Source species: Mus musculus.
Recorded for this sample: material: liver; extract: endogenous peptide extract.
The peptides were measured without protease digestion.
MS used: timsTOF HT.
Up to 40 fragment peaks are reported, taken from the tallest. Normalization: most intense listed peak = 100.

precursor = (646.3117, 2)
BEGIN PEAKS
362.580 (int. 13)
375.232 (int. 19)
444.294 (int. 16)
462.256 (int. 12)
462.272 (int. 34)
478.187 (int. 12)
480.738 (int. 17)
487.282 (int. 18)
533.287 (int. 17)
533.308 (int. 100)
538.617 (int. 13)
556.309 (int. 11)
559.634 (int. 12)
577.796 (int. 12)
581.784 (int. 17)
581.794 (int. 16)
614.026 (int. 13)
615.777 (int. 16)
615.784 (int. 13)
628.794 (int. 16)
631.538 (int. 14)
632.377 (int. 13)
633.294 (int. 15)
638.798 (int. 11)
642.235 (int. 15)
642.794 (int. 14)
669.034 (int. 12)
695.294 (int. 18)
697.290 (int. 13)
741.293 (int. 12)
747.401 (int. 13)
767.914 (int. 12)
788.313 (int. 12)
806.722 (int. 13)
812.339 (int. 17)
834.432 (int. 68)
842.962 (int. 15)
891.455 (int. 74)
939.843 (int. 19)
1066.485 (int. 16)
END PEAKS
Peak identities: y5+ (533.308); y9+ (891.455); y8+ (834.432); y4+ (462.272); y3+ (375.232); b9-H2O+ (812.339); y10-H2O++ (480.738); y12++ (581.784); b7-H2O+ (642.235); y7+ (747.401); y6+ (632.377); b8-H2O+ (741.293)
Sequence: EPSSGSDVASIRS
Probability: 99%
PTMs: none | Formula: C51H86N16O23 | Theoretical neutral mass: 1290.6052 Da | Mass error: +2.8 ppm | Matched intensity: 50% | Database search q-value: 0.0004 | Protein match: Very long-chain specific acyl-CoA dehydrogenase, mitochondrial (Acadvl, P50544) | Taxon: Mus musculus | Observed mass: 1290.609 Da | Residues whose order the peaks leave open: P2-S4, I11-S13